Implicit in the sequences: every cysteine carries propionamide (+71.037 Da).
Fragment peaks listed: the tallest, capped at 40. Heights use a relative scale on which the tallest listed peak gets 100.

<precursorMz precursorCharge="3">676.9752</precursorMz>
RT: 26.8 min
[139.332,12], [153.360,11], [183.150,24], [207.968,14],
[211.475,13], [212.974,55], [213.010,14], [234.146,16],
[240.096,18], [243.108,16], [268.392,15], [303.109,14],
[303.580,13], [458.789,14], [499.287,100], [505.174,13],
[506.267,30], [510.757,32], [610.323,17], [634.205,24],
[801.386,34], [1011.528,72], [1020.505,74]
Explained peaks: y_2 234.15; y_5 499.29; y_7 801.39; y_9 1011.53; y_9^2 506.27; b_2 243.11; b_4 505.17; b_5 634.21; y_6-NH3 610.32; internal CQ 303.11
ID: NQDM(ox)EQQQPICQPPASK
Confidence: strong
Also possible: nothing close
Monoisotopic mass: 2027.9041 Da
Mass error: -0.1 ppm
Explained intensity: 52%
Bonds covered: 7 of 16
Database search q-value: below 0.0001
Precursor neutral mass: 2027.904 Da

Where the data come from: The sample was taken from Bos taurus. Recorded for this sample: strain: German Holstein; material: kidney cortex and medulla; medium: total mixed ration, 15% crude protein. Protease for the digest: trypsin. The instrument in this experiment was Q Exactive HF.